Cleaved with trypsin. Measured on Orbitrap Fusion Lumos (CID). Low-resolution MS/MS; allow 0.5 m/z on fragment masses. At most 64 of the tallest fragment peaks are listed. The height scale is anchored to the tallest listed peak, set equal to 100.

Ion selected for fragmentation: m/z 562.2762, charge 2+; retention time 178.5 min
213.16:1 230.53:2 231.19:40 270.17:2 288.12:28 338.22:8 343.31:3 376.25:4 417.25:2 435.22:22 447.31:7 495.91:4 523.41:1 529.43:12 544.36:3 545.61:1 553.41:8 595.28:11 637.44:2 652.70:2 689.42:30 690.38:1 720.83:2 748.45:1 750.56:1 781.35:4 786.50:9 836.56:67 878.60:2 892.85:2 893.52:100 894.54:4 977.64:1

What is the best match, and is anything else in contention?
[+229.1629]-IWC[+57.0215]FGPD - firm, 99%

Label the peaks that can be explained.
y2 = 231.19; y3-18 = 270.17; y3 = 288.12; b1 = 343.31; y4-18 = 417.25; y4 = 435.22; b2 = 529.43; precursor-18^2+ = 553.41; y5 = 595.28; b3 = 689.42; b3 M+1 = 690.38; y6 = 781.35; b4 = 836.56; b5 = 893.52; b5 M+1 = 894.54

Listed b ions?
b1, b2, b3, b4 and b5.